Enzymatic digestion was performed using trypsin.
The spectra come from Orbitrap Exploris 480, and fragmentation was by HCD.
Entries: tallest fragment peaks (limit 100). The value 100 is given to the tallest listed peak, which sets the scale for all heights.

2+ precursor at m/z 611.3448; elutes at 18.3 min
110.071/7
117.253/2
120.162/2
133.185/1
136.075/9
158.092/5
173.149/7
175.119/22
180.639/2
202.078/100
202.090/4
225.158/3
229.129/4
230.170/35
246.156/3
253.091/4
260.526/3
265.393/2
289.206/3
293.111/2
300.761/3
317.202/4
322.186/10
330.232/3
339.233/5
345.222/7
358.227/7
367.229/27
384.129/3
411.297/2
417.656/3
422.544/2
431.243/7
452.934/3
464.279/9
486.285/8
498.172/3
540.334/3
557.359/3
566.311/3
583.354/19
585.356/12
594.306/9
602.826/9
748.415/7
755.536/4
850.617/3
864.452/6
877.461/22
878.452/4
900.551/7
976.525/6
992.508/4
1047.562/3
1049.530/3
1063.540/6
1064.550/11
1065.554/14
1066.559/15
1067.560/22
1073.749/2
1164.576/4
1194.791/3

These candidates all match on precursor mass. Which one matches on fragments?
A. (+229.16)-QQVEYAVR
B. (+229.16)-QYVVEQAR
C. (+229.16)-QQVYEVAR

Candidate C, (+229.16)-QQVYEVAR. b and y ion matches: 8 for A, 6 for B and 11 for C.

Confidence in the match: confident
Interpreted peaks: 136.075 [Imm-Y] | 158.092 [y1-NH3] | 175.119 [y1] | 229.129 [y2-NH3] | 230.170 [tag ion] | 246.156 [y2] | 330.232 [a1] | 345.222 [y3] | 358.227 [b1] | 486.285 [b2] | 557.359 [a3] | 585.356 [b3] | 602.826 [p-NH3²⁺] | 748.415 [b4] | 864.452 [y7] | 877.461 [b5] | 976.525 [b6] | 1047.562 [b7]